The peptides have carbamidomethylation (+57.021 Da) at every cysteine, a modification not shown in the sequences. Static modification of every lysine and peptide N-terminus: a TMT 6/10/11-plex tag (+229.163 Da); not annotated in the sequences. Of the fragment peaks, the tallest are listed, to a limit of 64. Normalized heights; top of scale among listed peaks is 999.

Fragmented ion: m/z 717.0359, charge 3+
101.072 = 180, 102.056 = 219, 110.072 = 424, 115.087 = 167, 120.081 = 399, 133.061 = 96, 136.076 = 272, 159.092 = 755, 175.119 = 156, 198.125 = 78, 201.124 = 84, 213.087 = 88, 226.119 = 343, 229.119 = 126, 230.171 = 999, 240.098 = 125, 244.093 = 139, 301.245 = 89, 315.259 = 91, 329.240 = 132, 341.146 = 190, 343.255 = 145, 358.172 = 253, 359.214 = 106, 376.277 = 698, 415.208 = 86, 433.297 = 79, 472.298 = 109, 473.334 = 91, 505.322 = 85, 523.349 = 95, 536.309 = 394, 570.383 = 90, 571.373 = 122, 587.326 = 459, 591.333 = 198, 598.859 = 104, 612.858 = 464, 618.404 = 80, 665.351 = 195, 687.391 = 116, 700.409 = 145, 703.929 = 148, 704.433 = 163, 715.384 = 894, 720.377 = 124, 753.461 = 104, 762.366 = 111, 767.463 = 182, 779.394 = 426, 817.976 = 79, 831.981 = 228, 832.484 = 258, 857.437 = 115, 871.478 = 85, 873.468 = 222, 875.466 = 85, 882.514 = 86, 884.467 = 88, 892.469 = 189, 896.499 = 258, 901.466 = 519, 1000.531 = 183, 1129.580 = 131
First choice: ELDQWVEQLNECK
Certainty: probable, 90%
Alternative assignments: none in contention
Monoisotopic mass: 2148.0927 Da | Precursor error: -3.2 ppm | Bonds covered: 11 of 12 | From protein: Serine/threonine-protein phosphatase 2A catalytic subunit beta isoform (PPP2CB, P62714) | Protein's organism: Homo sapiens
Ions assigned:
101.072 = 180 = immonium Q, 102.056 = 219 = immonium E, 110.072 = 424 = unassigned, 115.087 = 167 = unassigned, 120.081 = 399 = unassigned, 133.061 = 96 = unassigned, 136.076 = 272 = unassigned, 159.092 = 755 = immonium W, 175.119 = 156 = unassigned, 198.125 = 78 = unassigned, 201.124 = 84 = unassigned, 213.087 = 88 = unassigned, 226.119 = 343 = unassigned, 229.119 = 126 = unassigned, 230.171 = 999 = intact tag, 240.098 = 125 = unassigned, 244.093 = 139 = unassigned, 301.245 = 89 = unassigned, 315.259 = 91 = unassigned, 329.240 = 132 = unassigned, 341.146 = 190 = unassigned, 343.255 = 145 = unassigned, 358.172 = 253 = unassigned, 359.214 = 106 = b(1), 376.277 = 698 = y(1), 415.208 = 86 = unassigned, 433.297 = 79 = unassigned, 472.298 = 109 = b(2), 473.334 = 91 = unassigned, 505.322 = 85 = unassigned, 523.349 = 95 = unassigned, 536.309 = 394 = y(2), 570.383 = 90 = unassigned, 571.373 = 122 = unassigned, 587.326 = 459 = b(3), 591.333 = 198 = unassigned, 598.859 = 104 = unassigned, 612.858 = 464 = unassigned, 618.404 = 80 = unassigned, 665.351 = 195 = y(3), 687.391 = 116 = a(4), 700.409 = 145 = unassigned, 703.929 = 148 = unassigned, 704.433 = 163 = unassigned, 715.384 = 894 = b(4), 720.377 = 124 = unassigned, 753.461 = 104 = unassigned, 762.366 = 111 = y(4)-NH3, 767.463 = 182 = unassigned, 779.394 = 426 = y(4), 817.976 = 79 = unassigned, 831.981 = 228 = unassigned, 832.484 = 258 = unassigned, 857.437 = 115 = unassigned, 871.478 = 85 = unassigned, 873.468 = 222 = a(5), 875.466 = 85 = unassigned, 882.514 = 86 = unassigned, 884.467 = 88 = unassigned, 892.469 = 189 = unassigned, 896.499 = 258 = unassigned, 901.466 = 519 = b(5), 1000.531 = 183 = b(6), 1129.580 = 131 = b(7)

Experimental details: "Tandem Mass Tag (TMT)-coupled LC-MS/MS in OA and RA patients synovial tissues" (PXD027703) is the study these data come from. The sample analysed here came from Homo sapiens. Recorded for this sample: run type: fraction series; material: synovial tissue; mixed groups: rheumatoid arthritis pools and osteoarthritis pools; extract: high pH reversed-phase peptide fraction. Proteins were digested with trypsin. Acquisition details: instrument Q Exactive, fragmentation HCD.